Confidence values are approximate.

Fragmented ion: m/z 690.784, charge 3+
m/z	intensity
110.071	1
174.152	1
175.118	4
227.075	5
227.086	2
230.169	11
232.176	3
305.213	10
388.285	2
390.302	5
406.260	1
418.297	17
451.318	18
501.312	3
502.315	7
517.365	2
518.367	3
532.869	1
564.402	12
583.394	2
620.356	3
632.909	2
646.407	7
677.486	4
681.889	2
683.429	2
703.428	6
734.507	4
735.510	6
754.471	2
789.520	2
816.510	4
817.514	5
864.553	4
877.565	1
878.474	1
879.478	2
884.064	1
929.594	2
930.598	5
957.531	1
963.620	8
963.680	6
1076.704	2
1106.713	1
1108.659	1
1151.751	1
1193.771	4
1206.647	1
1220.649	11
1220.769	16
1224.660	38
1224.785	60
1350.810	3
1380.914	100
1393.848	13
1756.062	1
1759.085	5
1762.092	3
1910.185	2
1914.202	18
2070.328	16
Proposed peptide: [TMTpro]-K[TMTpro]LLTEAEILK[TMTpro]
Confidence: 90%
Formula: C77[13C]21H171N15[15N]6O25
Monoisotopic mass: 2069.3282 Da
Share of listed intensity explained: 18%
Bond coverage: 7 of 9
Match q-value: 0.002
Precursor neutral mass: 2069.330 Da
Order not shown by the fragments: K1-L3
Peak annotations: y1 451.32; y2 564.40; y3 677.49; y5 877.57; b3 963.68; b4²⁺ 532.87; b5 1193.77; b6²⁺ 632.91; b7 1393.85; precursor 2070.33; whole tag 305.21

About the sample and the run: The proteins underwent trypsin digestion. Acquisition instrument: Orbitrap Exploris 480. These are deconvoluted peaks, so an ion of higher charge, the precursor included, can appear at its 1+ m/z.